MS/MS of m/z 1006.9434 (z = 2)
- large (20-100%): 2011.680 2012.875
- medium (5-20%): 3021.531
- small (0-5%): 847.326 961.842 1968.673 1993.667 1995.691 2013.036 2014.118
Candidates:
* REDAC(cam)EGDSGGPMVTLYR	0.60
Observed mass: 2011.872 Da
Peak annotations: 2012.875 [parent]

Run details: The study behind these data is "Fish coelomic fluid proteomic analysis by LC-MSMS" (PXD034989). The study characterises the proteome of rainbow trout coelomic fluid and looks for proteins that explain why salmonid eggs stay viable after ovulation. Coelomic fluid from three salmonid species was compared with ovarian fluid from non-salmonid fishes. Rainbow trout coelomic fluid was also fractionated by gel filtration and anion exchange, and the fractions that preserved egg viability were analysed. Proteins were digested with trypsin. The peptides were measured on timsTOF Pro.